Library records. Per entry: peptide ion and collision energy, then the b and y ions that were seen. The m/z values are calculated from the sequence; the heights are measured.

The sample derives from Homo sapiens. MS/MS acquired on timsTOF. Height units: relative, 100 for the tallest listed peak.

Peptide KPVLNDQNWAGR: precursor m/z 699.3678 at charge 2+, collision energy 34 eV
552.3504=100.0 <b5+>
1172.5807=85.7 <y10+>
1073.5123=69.7 <y9+>
731.3583=66.4 <y6+>
795.4359=64.7 <b7+>
603.2997=59.7 <y5+>
438.3075=56.3 <b4+>
226.1550=47.1 <b2+>
489.2568=47.1 <y4+>
846.3853=47.1 <y7+>
303.1775=43.7 <y3+>
1095.5582=35.3 <b9+>
1166.5953=32.8 <b10+>
960.4282=31.1 <y8+>
667.3774=27.7 <b6+>
1269.6334=22.7 <y11+>

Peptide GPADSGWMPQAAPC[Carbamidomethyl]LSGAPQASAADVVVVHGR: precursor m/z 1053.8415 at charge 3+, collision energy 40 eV
1179.6028=100.0 <y24++>
951.5370=48.6 <y9+>
1109.6062=48.6 <y11+>
1245.1230=44.2 <y25++>
567.3362=43.5 <y5+>
703.3810=36.2 <y14++>
671.2784=21.7 <b7+>

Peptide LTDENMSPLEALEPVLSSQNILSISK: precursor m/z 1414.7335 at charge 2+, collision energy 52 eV
660.4291=100.0 <y6+>
547.3450=70.2 <y5+>
704.2920=57.7 <b6+>
1514.8424=51.0 <y14+>
1443.6672=46.1 <b13+>
989.5626=27.9 <y9+>

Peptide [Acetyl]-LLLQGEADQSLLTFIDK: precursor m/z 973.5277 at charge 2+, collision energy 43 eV
567.3501=100.0 <b5+>
696.3926=88.5 <b6+>
262.1397=84.2 <y2+>
269.1860=73.4 <b2+>
1064.5986=70.5 <y9+>
375.2238=58.3 <y3+>
522.2922=54.7 <y4+>
736.4240=52.5 <y6+>
1210.6313=51.1 <b11+>
1179.6256=46.0 <y10+>
767.4298=45.3 <b7+>
1379.7053=41.7 <y12+>
623.3399=41.0 <y5+>
936.5400=38.8 <y8+>
1250.6627=38.8 <y11+>
382.2700=36.0 <b3+>
1010.5153=36.0 <b9+>
1564.7853=27.3 <y14+>
1436.7268=25.9 <y13+>
1323.7155=23.0 <b12+>
510.3286=18.7 <b4+>